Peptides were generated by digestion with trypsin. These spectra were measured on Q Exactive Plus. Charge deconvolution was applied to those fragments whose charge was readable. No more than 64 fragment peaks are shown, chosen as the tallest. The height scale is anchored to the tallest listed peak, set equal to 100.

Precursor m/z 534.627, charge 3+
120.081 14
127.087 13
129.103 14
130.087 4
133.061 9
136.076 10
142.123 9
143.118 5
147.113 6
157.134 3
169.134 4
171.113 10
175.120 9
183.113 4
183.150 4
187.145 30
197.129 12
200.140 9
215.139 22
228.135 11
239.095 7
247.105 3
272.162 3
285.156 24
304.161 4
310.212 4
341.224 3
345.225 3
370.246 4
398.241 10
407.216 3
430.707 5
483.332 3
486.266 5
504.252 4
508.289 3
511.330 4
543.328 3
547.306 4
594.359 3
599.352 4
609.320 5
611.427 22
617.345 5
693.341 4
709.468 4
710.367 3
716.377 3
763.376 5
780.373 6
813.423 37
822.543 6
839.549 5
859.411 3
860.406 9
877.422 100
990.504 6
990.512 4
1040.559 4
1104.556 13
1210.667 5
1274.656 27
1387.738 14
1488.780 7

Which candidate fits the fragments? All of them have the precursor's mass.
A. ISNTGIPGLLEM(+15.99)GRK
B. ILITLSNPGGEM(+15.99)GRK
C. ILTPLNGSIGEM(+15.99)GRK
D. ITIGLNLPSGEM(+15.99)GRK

ITIGLNLPSGEM(+15.99)GRK, listed as D. Matched b and y ions per candidate: 2 for A, 3 for B, 4 for C and 11 for D.

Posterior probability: 99%
Peak identities: 129.10 -> y1-H2O; 130.09 -> y1-NH3; 143.12 -> internal IG-CO; 147.11 -> y1; 171.11 -> internal IG; 187.15 -> a2; 197.13 -> b2-H2O; 200.14 -> internal LN-CO; 215.14 -> b2; 228.14 -> internal LN; 272.16 -> internal TIG; 285.16 -> internal GLN; 310.21 -> b3-H2O; 398.24 -> internal IGLN; 594.36 -> b6-H2O; 609.32 -> y11++; 693.34 -> y6; 780.37 -> y7; 813.42 -> y8-CH4SO; 859.41 -> y8-H2O; 877.42 -> y8; 990.50 -> y9; 1104.56 -> y10; 1274.66 -> y12; 1387.74 -> y13; 1488.78 -> y14